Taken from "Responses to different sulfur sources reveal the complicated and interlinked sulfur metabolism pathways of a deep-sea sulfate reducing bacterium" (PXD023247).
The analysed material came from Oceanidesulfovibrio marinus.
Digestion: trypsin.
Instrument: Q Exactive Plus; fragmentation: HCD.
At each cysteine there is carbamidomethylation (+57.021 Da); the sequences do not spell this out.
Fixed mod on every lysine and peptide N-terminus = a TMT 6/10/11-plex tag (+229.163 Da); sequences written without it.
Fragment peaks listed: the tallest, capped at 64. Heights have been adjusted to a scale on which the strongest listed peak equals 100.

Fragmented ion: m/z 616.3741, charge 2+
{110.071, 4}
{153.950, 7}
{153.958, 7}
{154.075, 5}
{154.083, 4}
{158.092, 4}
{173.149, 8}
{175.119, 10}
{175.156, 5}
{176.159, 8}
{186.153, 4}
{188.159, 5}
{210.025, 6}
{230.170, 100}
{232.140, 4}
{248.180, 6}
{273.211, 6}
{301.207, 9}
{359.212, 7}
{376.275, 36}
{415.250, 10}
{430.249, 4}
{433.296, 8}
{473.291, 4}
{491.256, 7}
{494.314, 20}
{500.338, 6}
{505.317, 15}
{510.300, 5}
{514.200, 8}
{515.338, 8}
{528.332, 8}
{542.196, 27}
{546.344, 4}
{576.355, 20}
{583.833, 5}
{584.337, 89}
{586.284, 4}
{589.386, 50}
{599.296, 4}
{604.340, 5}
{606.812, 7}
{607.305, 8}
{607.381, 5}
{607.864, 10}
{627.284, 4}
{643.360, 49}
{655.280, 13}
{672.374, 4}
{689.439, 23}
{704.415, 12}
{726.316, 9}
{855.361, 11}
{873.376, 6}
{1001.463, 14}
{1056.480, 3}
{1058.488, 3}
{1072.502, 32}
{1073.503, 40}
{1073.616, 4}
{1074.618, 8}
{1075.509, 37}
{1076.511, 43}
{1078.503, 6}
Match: ANLN[Deamidated]GVGK
Probability correct: 99%
Next best: none in contention
Intensity explained: 34% | Cleavages seen: 6 of 7 | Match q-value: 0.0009 | From protein: Acyl-CoA thioesterase (DQK91_03165, A0A6P1ZJ13) | Position in protein: 77-84 | Taxon: Oceanidesulfovibrio marinus | Residues the ladder does not order: G5-V6
Assigned peaks:
mz,ion
230.170,intact tag
589.386,y4
643.360,b4
376.275,y1
704.415,y5
415.250,b2
607.864,precursor-17^2
301.207,b1
433.296,y2
515.338,y3-17
528.332,b3
273.211,a1
500.338,a3